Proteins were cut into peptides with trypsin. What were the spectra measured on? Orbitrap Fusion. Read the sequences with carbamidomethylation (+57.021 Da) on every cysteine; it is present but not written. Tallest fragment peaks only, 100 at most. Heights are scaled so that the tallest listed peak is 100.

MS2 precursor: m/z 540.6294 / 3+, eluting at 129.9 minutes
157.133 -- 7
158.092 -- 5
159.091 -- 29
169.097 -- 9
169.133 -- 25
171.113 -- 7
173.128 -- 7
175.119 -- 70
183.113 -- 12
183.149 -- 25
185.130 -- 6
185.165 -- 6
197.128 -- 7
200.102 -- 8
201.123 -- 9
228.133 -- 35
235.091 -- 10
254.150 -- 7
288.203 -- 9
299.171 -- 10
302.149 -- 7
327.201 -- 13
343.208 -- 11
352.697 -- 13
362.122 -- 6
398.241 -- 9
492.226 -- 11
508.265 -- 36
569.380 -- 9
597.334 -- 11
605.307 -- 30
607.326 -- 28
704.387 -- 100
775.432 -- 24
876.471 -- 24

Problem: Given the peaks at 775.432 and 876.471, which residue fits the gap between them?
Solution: The separation is 101.039, consistent with threonine (T) at residue mass 101.048.

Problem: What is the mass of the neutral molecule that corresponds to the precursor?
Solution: The value is 1618.866 Da, the product of (m/z − 1.00728) and 3.

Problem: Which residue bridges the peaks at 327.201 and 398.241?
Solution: The gap amounts to 71.040; the matching residue is alanine (A) at residue mass 71.037.

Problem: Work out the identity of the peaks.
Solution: y1-NH3 = 158.092; imm(W) = 159.091; internal AP = 169.097; internal PV-CO = 169.133; internal VA = 171.113; y1 = 175.119; internal PV = 197.128; internal AQ = 200.102; b2 = 228.133; internal VAQ = 299.171; b3 = 327.201; y5 2+ = 352.697; b4 = 398.241; y3 = 508.265; b6 = 597.334; y4 = 607.326; y5 = 704.387; y6 = 775.432; y7 = 876.471

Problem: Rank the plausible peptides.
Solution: LNVAQAFTAPVFWR (prob. 99%)

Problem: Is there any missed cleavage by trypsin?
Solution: No missed sites.

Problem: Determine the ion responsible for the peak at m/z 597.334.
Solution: m/z 597.334 = b6; the first 6 residues (LNVAQA), charge 1+.

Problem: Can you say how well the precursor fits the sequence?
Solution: Theory gives m/z 540.6279; the error is then +2.7 ppm.

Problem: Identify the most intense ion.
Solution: That peak, m/z 704.387, is y5: the last 5 residues (PVFWR), charge 1+.